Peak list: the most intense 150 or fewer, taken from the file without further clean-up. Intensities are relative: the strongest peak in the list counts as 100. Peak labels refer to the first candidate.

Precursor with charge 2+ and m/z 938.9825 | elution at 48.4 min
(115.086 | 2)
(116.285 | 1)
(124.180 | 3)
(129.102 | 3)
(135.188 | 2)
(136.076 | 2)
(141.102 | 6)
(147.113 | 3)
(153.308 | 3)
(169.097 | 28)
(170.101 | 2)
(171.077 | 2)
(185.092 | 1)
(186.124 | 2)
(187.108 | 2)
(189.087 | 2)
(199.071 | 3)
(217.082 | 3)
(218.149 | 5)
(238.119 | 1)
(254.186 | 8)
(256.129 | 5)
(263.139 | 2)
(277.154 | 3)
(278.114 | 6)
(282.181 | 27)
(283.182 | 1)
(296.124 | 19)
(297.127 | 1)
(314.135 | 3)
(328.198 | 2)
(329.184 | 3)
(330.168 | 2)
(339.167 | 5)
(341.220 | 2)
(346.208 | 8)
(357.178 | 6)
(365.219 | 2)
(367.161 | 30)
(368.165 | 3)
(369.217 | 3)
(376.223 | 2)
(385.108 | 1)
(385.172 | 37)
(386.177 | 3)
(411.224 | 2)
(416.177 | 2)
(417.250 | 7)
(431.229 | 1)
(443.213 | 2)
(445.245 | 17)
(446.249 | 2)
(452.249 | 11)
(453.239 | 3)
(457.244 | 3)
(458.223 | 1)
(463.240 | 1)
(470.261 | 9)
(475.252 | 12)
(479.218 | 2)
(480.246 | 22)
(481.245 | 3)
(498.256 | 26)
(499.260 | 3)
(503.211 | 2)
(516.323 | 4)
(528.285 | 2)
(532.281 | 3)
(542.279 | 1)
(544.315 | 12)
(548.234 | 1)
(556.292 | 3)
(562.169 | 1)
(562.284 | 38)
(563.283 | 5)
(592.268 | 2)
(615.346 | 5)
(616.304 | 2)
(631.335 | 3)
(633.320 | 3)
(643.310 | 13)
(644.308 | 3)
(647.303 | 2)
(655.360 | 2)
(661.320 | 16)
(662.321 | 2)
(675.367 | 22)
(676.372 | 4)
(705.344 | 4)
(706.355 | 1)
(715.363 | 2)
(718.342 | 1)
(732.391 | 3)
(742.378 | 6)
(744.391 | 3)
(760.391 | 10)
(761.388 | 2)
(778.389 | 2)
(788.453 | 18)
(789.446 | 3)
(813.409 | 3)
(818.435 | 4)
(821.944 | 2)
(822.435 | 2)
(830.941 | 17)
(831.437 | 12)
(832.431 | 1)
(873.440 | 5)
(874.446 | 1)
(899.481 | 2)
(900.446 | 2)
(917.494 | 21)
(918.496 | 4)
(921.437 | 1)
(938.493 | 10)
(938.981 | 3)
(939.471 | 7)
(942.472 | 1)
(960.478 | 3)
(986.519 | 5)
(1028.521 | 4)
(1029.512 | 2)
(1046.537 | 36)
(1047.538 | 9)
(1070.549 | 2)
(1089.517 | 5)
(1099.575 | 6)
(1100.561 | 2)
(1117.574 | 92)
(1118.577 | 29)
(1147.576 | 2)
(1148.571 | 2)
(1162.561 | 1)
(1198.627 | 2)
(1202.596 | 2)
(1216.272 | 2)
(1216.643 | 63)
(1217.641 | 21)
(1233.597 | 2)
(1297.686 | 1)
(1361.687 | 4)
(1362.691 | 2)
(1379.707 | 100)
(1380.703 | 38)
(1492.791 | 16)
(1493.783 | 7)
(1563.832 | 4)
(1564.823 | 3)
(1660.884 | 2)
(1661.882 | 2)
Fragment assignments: 129.102 is y1-H2O; 136.076 is imm(Y); 141.102 is int PA-CO; 147.113 is y1; 169.097 is int PA; 170.101 is int PA isotope; 185.092 is int SP; 189.087 is a2; 199.071 is b2-H2O; 217.082 is b2; 218.149 is y2; 238.119 is int SPA-H2O; 256.129 is int SPA; 263.139 is int YV; 277.154 is int IY; 282.181 is int PAI; 283.182 is int PAI isotope; 296.124 is b3-H2O; 297.127 is b3-H2O isotope; 314.135 is b3; 328.198 is y3-H2O; 329.184 is y3-NH3; 330.168 is int LSE; 346.208 is y3; 357.178 is a4; 367.161 is b4-H2O; 368.165 is b4-H2O isotope; 376.223 is int IYV; 385.172 is b4; 386.177 is b4 isotope; 416.177 is int SEQA; 443.213 is int AEEL; 445.245 is int PAIY; 446.249 is int PAIY isotope; 457.244 is y4-H2O; 458.223 is y4-NH3; 470.261 is a5; 475.252 is y4; 480.246 is b5-H2O; 481.245 is b5-H2O isotope; 498.256 is b5; 499.260 is b5 isotope; 544.315 is int PAIYV; 562.284 is y5; 563.283 is y5 isotope; 643.310 is b6-H2O; 644.308 is b6-H2O isotope; 661.320 is b6; 662.321 is b6 isotope; 675.367 is y6; 676.372 is y6 isotope; 732.391 is a7; 742.378 is b7-H2O; 760.391 is b7; 761.388 is b7 isotope; 788.453 is y7; 813.409 is b8-H2O; 821.944 is y15-H2O 2+; 822.435 is y15-NH3 2+; 830.941 is y15 2+; 831.437 is y15 2+ isotope; 899.481 is y8-H2O; 917.494 is y8; 918.496 is y8 isotope; 938.981 is prec 2+; 1028.521 is y9-H2O; 1046.537 is y9; 1047.538 is y9 isotope; 1089.517 is b10; 1117.574 is y10; 1118.577 is y10 isotope; 1198.627 is y11-H2O; 1202.596 is b11; 1216.643 is y11; 1217.641 is y11 isotope; 1361.687 is y12-H2O; 1362.691 is y12-H2O isotope; 1379.707 is y12; 1380.703 is y12 isotope; 1492.791 is y13; 1493.783 is y13 isotope; 1563.832 is y14; 1564.823 is y14 isotope; 1660.884 is y15; 1661.882 is y15 isotope
Shortlist: {"ESPAIYVAEELLSEQAK": "secure, 99%"}
Modifications: none
Chemical formula: C83H133N19O30
Error: +2.1 ppm
Intensity explained: 84%
From protein: UDP-glucose 6-dehydrogenase (Celly_1354, F0RHE0)
Taxon: Cellulophaga lytica
Observed mass: 1875.950 Da

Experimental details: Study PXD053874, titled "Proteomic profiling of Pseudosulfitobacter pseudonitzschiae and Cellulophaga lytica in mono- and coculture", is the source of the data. Organisms in this study: Cellulophaga lytica and Pseudosulfitobacter pseudonitzschiae. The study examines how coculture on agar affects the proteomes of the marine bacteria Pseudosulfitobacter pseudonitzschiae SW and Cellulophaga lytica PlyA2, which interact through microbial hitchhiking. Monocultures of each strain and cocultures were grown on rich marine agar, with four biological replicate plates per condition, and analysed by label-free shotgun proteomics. Sample details: material: cells from agar colonies; medium: RMAR agar (1.2% agar). Proteins were cut into peptides with trypsin. MS/MS on Orbitrap Exploris 480, fragmentation by HCD.